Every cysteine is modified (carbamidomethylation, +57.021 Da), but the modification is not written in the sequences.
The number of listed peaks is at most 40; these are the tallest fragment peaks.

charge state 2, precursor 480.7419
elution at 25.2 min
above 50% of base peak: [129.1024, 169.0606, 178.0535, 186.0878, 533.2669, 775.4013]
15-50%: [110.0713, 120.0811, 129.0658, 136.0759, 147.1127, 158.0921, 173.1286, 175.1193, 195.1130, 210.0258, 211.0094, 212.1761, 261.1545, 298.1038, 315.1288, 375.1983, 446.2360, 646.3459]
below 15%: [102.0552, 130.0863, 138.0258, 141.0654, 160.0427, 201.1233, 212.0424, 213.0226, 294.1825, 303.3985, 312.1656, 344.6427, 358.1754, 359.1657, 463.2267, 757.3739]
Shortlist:
1) GQELSANNK - 99%
Calculated mass: 959.4672 Da
Precursor error: +2.1 ppm
Matched intensity: 58%
Bonds covered: 7 of 8
Precursor neutral mass: 959.469 Da
Order not fixed by the main ion series: G1-Q2
Fragment matches: 102.0552 = imm E, 129.1024 = y1-H2O, 130.0863 = y1-NH3, 147.1127 = y1, 158.0921 = a2, 169.0606 = b2-NH3, 173.1286 = int(LS-CO), 186.0878 = b2, 201.1233 = int(LS), 261.1545 = y2, 298.1038 = b3-NH3, 315.1288 = b3, 358.1754 = y3-NH3, 375.1983 = y3, 446.2360 = y4, 533.2669 = y5, 646.3459 = y6, 757.3739 = y7-H2O, 775.4013 = y7

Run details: The sample was digested using trypsin. MS/MS on Q Exactive, fragmentation by HCD.